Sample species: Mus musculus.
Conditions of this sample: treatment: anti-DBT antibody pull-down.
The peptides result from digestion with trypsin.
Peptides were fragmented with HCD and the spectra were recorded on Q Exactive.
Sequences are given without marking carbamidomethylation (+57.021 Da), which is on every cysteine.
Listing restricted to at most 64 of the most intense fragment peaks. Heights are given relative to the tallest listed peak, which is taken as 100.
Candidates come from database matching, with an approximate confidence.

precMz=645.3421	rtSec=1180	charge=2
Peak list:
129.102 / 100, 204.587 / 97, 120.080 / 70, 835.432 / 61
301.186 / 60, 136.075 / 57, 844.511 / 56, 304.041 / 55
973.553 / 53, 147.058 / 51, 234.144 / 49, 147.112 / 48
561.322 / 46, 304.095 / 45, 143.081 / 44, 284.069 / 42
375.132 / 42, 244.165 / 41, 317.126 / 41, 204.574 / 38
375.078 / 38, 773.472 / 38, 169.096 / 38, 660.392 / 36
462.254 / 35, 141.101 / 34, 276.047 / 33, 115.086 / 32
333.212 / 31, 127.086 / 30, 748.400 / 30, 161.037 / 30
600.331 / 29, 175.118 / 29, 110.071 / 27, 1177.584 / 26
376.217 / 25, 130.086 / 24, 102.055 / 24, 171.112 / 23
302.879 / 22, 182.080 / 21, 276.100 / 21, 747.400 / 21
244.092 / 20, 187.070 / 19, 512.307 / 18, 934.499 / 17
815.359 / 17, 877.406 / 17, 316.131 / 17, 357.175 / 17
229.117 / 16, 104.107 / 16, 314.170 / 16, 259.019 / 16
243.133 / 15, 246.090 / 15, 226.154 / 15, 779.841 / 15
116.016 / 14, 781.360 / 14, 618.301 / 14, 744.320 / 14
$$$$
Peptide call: [Carbamyl]-AAMEALVVEVSK
Confidence: uncertain
Lower-ranked matches: none in contention
Assigned peaks: 129.102: y1-H2O, 844.511: y8, 973.553: y9, 234.144: y2, 147.112: y1, 561.322: y5, 317.126: b3, 773.472: y7, 660.392: y6, 462.254: y4, 333.212: y3, 130.086: y1-NH3, 102.055: immonium E, 314.170: internal EAL